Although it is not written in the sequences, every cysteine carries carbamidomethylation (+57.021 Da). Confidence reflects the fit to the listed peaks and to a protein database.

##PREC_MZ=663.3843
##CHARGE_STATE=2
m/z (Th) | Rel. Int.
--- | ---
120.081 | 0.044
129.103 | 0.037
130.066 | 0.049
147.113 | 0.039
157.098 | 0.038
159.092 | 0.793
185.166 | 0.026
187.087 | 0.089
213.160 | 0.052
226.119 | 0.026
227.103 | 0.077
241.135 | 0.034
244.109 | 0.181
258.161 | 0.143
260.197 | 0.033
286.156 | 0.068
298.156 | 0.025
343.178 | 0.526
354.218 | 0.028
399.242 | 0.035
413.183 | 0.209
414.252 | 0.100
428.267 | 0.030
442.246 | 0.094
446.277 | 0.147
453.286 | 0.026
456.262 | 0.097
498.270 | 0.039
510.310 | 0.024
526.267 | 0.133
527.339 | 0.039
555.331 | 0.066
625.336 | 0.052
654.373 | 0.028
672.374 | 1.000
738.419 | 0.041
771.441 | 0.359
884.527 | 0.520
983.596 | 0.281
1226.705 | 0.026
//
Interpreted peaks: 147.113 -> y1 +K, 260.197 -> y2 +L, 446.277 -> y3 +W, 672.374 -> y5 +PE, 771.441 -> y6 +V, 884.527 -> y7 +L, 983.596 -> y8 +V, 1226.705 -> y10 +GW, 157.098 -> b2 +VG, 343.178 -> b3 +W, 442.246 -> b4 +V, 555.331 -> b5 +L, 428.267 -> y3-18, 129.103 -> a2, 414.252 -> a4, 527.339 -> a5, 185.166 -> int. VL-28, 213.160 -> int. VL, 227.103 -> int. PE, 244.109 -> int. GW, 258.161 -> int. WV-28, 286.156 -> int. WV, 399.242 -> int. WVL, 413.183 -> int. PEW, 456.262 -> int. GWVL, 526.267 -> int. PEWL, 159.092 -> immonium W
Leading candidate: VGWVLVPEWLK
Reliability: 99%
Theoretical neutral mass: 1324.7543 Da; Precursor mass error: -0.2 ppm; Bonds covered: 9 of 10; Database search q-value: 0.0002; Order taken from the database: P7-E8

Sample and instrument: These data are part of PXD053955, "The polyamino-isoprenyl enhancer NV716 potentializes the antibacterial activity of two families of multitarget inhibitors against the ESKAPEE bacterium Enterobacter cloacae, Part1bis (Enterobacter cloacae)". Taxonomy: Enterobacter cloacae. Recorded for this sample: strain: ATCC 23355; material: cell lysate; extract: streptavidin enrichment of click-labelled proteins. The proteins had been digested by trypsin. Source instrument: Q Exactive Plus. The peak lists were processed by MaxQuant, which moves fragments of known charge to their 1+ m/z.